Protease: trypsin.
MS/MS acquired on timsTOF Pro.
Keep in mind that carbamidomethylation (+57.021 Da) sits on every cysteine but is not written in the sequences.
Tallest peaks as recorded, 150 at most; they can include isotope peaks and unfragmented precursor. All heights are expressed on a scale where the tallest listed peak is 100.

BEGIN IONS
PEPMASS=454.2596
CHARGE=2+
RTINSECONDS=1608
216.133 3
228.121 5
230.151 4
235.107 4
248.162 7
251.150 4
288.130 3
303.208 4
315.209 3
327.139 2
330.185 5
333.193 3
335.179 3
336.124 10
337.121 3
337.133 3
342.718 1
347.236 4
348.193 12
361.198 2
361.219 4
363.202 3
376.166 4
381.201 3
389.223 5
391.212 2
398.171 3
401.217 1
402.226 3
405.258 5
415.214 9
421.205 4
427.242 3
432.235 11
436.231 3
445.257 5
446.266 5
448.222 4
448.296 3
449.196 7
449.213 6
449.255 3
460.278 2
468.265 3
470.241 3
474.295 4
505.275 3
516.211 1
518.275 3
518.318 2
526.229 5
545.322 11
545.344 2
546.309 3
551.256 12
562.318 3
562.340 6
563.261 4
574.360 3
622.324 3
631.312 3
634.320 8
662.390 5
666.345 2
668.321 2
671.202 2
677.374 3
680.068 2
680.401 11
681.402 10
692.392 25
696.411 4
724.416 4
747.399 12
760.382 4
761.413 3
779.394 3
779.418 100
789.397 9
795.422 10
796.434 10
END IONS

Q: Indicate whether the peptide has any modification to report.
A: No modifications to list.

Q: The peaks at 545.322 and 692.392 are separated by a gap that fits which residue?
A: The difference is 147.070, which corresponds to phenylalanine (F), residue mass 147.068.

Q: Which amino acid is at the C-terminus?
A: Arginine, i.e. R.

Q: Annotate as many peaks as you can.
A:
- 361.198: y2 +WR
- 432.235: y3 +A
- 545.322: y4 +I
- 692.392: y5 +F
- 779.418: y6 +S
- 216.133: b2 +KS
- 363.202: b3 +F
- 761.413: y6-H2O
- 445.257: prec-H2O^2
- 348.193: int SFI
- 518.275: int FIAW

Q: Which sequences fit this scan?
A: KSFIAWR (99%)

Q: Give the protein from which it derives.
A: Glutamate dehydrogenase (BruAb1_0222, Q57FF3), residues 52 to 58.

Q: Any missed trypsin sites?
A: 1 altogether: after K1.